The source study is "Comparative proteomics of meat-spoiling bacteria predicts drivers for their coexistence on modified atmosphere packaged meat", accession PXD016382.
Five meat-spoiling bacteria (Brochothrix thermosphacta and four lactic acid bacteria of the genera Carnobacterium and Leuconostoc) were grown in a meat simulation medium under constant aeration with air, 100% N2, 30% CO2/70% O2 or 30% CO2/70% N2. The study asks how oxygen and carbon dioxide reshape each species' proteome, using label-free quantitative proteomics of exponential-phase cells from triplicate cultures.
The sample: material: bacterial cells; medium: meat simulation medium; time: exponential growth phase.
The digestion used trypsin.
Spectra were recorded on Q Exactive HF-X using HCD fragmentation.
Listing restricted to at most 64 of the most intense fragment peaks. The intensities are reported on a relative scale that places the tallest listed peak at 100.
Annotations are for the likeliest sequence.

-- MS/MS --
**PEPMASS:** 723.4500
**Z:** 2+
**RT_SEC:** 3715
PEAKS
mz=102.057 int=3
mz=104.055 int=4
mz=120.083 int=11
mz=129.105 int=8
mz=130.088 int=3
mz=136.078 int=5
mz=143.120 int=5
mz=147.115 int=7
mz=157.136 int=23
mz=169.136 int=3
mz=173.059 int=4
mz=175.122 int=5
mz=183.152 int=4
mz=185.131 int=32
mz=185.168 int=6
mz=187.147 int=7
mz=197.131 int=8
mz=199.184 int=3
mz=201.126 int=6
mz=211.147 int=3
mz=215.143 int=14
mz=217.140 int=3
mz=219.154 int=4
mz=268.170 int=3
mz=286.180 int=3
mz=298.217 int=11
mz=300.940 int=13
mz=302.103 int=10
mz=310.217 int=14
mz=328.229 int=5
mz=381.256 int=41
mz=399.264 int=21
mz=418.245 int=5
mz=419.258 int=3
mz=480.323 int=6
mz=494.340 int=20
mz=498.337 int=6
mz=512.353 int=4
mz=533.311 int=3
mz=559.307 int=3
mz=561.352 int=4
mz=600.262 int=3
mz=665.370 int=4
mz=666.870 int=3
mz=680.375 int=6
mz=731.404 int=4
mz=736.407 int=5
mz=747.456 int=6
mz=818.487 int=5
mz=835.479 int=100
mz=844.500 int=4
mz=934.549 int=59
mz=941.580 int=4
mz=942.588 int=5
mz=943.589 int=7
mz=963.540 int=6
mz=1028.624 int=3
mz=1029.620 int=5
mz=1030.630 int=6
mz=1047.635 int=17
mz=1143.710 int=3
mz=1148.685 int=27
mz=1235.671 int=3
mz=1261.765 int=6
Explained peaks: 136.078 immonium Y, 157.136 a2, 169.136 internal VP-CO, 175.122 y1, 183.152 internal PI-CO, 185.131 b2, 187.147 internal IT-CO, 197.131 internal VP, 201.126 internal IS, 211.147 internal PI, 215.143 internal IT, 298.217 b3, 310.217 internal IVP, 328.229 internal IIT, 381.256 b4-H2O, 399.264 b4, 418.245 y7 2+, 494.340 b5-H2O, 512.353 b5, 835.479 y7, 934.549 y8, 1029.620 y9-H2O, 1030.630 y9-H2O M+1, 1047.635 y9, 1148.685 y10, 1261.765 y11
Candidate peptides:
1) AIITIVPISYLSR (confidence 0.99)
Molecular formula: C68H116N16O18
Bonds covered: 6 of 12
Termini: one end was not made by the enzyme
Order not fixed by the main ion series: A1-I2, P7-S12